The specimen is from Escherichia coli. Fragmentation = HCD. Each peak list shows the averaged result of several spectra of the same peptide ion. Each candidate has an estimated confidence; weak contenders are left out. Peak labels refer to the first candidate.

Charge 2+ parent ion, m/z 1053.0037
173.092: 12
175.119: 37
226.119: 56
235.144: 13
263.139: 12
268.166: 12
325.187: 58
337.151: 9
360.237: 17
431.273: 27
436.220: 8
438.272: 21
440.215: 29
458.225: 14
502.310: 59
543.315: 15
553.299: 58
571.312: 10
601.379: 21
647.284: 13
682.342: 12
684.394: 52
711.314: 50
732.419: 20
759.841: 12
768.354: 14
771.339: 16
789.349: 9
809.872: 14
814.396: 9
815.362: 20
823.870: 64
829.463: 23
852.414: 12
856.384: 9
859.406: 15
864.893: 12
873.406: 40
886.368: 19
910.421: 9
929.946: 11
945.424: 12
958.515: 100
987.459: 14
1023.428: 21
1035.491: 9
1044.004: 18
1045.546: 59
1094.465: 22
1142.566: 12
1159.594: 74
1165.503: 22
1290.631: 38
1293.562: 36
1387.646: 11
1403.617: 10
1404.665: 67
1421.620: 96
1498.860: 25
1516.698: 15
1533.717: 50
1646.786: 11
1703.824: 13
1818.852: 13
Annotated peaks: b2 173.092; b3-H2O 268.166; y3 360.237; y4 431.273; b5-H2O 440.215; b5 458.225; y5 502.310; a6 543.315; b6-H2O 553.299; b6 571.312; y6 601.379; b7-H2O 682.342; y7 732.419; y17++ 910.421; y9 958.515; precursor-H2O++ 1044.004; y10 1045.546; y11-NH3 1142.566; y11 1159.594; y12 1290.631; y13-H2O 1387.646; y14-H2O 1516.698
Putative peptide: ATIDGLEN[Deamidated]MNSPEMVAAKRG
Posterior probability: 99%
Mods: deamidation on N8 | From protein: Small ribosomal subunit protein uS5 (rpsE, P0A7W1) | Position in protein: 139-158 | Protein's organism: Escherichia coli | Residues the ladder does not order: A1-T2, D4-G5, E7-N8, P12-E13, K18-G20